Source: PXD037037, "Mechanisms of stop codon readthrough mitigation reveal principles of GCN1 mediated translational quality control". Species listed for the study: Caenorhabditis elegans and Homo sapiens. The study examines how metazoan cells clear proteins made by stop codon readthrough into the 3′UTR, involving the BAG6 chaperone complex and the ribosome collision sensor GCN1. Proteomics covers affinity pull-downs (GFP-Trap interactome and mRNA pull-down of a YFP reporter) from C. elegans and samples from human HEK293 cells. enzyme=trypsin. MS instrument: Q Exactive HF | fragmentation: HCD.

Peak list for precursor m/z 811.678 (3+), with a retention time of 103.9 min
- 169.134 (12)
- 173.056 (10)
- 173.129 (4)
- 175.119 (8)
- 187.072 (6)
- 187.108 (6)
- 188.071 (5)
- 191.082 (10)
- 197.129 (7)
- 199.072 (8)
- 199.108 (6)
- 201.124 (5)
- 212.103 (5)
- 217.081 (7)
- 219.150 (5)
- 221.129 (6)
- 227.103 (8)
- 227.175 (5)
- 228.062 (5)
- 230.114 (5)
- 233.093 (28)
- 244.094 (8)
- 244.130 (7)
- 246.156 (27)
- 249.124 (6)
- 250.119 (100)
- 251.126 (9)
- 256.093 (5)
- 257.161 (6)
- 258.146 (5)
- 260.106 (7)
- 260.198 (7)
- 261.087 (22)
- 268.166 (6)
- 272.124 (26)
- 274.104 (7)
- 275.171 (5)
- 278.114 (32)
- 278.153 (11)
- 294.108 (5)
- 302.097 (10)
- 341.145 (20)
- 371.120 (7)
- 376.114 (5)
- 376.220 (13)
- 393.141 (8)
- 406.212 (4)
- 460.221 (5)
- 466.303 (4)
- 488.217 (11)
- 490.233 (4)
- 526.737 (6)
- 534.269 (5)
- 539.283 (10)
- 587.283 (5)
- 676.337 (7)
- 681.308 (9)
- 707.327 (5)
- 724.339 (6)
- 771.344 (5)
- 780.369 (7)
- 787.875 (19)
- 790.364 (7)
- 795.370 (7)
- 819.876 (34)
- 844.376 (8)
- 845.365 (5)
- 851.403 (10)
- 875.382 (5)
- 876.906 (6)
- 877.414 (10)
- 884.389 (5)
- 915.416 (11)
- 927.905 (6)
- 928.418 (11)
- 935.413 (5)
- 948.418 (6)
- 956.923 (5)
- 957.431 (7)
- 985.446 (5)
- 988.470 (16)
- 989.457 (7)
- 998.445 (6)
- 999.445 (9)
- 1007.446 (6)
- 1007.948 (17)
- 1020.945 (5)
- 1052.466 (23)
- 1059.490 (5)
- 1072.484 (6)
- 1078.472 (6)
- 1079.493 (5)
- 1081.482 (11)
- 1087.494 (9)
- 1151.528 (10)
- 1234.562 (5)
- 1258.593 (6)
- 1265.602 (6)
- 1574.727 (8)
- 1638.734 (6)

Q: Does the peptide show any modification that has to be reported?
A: Yes, specifically oxidation on M16.

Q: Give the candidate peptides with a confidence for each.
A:
1) NYDGESEPENFVHAYM(+15.99)QQMK - 99%

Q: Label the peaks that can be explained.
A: {"278.153": "y(2)", "406.212": "y(3)", "534.269": "y(4)", "681.308": "y(5)", "844.376": "y(6)", "915.416": "y(7)", "1052.466": "y(8)", "526.737": "y(8) 2+", "1151.528": "y(9)", "771.344": "y(12) 2+", "1638.734": "y(13)", "819.876": "y(13) 2+", "884.389": "y(14) 2+", "927.905": "y(15) 2+", "1020.945": "y(17) 2+", "1078.472": "y(18) 2+", "278.114": "b(2)", "393.141": "b(3)", "780.369": "y(6)-CH4SO", "851.403": "y(7)-CH4SO", "988.470": "y(8)-CH4SO", "787.875": "y(13)-CH4SO 2+", "875.382": "y(14)-H2O 2+", "260.106": "b(2)-H2O", "261.087": "b(2)-NH3", "376.114": "b(3)-NH3", "250.119": "a(2)", "256.093": "internal GES-H2O", "274.104": "internal GES", "302.097": "internal DGE", "341.145": "internal PEN", "488.217": "internal PENF", "490.233": "internal ENFV", "587.283": "internal PENFV", "724.339": "internal PENFVH"}

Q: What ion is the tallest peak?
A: The signal at m/z 250.119 is annotated a(2): the first 2 residues (NY), charge 1+, minus CO.

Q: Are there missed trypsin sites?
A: Missed sites: 0.

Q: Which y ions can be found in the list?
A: y2, y3, y4, y5, y6, y7, y8, y9, y12, y13, y14, y15, y17 and y18.

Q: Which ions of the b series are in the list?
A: b2 and b3.